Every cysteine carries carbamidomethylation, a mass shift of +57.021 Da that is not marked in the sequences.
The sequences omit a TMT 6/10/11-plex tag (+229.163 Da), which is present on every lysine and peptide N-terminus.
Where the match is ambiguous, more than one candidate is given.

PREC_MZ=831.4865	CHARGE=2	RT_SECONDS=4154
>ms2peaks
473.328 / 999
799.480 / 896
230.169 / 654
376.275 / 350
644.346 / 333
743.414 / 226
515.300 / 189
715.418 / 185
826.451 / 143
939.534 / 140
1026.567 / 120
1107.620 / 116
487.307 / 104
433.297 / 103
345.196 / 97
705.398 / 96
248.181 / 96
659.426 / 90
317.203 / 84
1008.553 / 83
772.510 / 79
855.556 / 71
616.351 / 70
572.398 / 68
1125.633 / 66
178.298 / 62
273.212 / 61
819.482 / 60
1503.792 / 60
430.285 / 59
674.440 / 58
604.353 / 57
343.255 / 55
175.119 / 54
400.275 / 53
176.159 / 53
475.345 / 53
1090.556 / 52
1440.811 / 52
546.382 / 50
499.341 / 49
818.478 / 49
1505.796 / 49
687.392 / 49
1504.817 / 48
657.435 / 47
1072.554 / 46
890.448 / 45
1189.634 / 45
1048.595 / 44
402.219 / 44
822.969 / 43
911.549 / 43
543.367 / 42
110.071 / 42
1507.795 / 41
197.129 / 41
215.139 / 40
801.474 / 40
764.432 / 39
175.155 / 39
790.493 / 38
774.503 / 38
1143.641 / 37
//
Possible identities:
1. DGLEVM[Oxidation]LSVPK (0.90)
Modified residues: oxidation on M6
Molecular formula: C68[13C]8H130N14[15N]2O22S
Precursor error: +6.6 ppm
Matched intensity: 70%
Bond coverage: 10 of 10
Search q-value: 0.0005
Order not shown by the fragments: none
Ions assigned: 473.328 -> y2, 799.480 -> p-CH4SO++, 230.169 -> tag ion, 376.275 -> y1, 644.346 -> b4, 743.414 -> b5, 515.300 -> b3, 715.418 -> a5, 826.451 -> b6-CH4SO, 939.534 -> b7-CH4SO, 1026.567 -> b8-CH4SO, 487.307 -> a3, 345.196 -> b1, 659.426 -> y4, 317.203 -> a1, 772.510 -> y5, 616.351 -> a4, 572.398 -> y3, 1125.633 -> b9-CH4SO, 1090.556 -> b8, 1072.554 -> b8-H2O, 890.448 -> b6, 1189.634 -> b9, 402.219 -> b2, 822.969 -> p-NH3++

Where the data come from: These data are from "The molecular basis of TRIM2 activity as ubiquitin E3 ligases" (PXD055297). Species in the dataset: Homo sapiens and Mus musculus. Sample details: method: TMT isobaric labelling, high pH reversed-phase fractionation, nanoLC-MS/MS DDA; fraction: fraction 3. Proteolytic enzyme: trypsin. The experiment used HCD for fragmentation.